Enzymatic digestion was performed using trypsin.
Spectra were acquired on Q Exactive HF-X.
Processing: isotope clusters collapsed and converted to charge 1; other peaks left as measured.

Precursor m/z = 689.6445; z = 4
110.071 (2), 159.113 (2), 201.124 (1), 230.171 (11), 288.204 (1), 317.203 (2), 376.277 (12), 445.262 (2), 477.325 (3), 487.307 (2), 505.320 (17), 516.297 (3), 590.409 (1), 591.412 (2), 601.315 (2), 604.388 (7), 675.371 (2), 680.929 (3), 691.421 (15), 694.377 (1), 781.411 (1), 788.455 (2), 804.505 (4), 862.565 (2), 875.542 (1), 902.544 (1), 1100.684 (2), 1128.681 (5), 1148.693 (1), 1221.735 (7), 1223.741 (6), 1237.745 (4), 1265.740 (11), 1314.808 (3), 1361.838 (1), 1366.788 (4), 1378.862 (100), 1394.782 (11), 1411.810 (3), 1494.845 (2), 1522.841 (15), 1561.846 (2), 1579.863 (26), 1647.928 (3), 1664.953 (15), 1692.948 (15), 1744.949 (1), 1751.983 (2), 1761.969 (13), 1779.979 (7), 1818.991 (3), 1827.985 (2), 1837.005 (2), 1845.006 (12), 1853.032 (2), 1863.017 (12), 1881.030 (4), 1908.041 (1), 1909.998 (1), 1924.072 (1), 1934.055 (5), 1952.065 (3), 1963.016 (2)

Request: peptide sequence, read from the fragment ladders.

Converting the precursor at m/z 689.6445 (4+) to neutral mass gives 2754.549 Da.

y series, C-terminal end first, starting from the mass of water plus a proton (19.018):
y1 376.277: +357.259 = K(+229.16)
y2 505.320: +129.043 = E
y3 604.388: +99.068 = V
y4 691.421: +87.033 = S
y5 804.505: +113.084 = L/I
y6 875.542: +71.037 = A
Going from the last y ion to the whole peptide (MH+): 1880.01 = a gap that this step does not resolve

b ions read from the N-terminal end; the starting point is a proton (1.007):
b ion 601.315: +600.308 = a gap that this step does not resolve
b ion 1128.681: +527.366 = a gap that this step does not resolve
b ion 1265.740: +137.059 = H
b ion 1394.782: +129.042 = E
b ion 1522.841: +128.059 = Q
b ion 1579.863: +57.022 = G
b ion 1692.948: +113.085 = L/I
b ion 1779.979: +87.031 = S
b ion 1881.030: +101.051 = T
b ion 1952.065: +71.035 = A

That gives (600.308 Da)(527.366 Da)HEQGLSTALSVEK(tmt); these steps do not settle the rest. L is written for L/I.

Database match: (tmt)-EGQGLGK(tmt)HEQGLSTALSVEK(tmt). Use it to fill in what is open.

600.308: (tmt)-EGQG, 600.307 by calculation
527.366: LGK(tmt), 527.363 by calculation
Peptide mass: 2754.548 Da (calculated).

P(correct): 99%
Peak identities: 110.07 = imm(H) | 201.12 = int. LS | 230.17 = tag ion | 376.28 = y1 | 487.31 = y2-H2O | 505.32 = y2 | 516.30 = a3 | 601.32 = b4 | 604.39 = y3 | 691.42 = y4 | 804.51 = y5 | 875.54 = y6 | 1100.68 = a7 | 1128.68 = b7 | 1237.75 = a8 | 1265.74 = b8 | 1366.79 = a9 | 1394.78 = b9 | 1494.85 = a10 | 1522.84 = b10 | 1561.85 = b11-H2O | 1579.86 = b11 | 1664.95 = a12 | 1692.95 = b12 | 1751.98 = a13 | 1761.97 = b13-H2O | 1779.98 = b13 | 1853.03 = a14 | 1863.02 = b14-H2O | 1881.03 = b14 | 1924.07 = a15 | 1934.06 = b15-H2O | 1952.07 = b15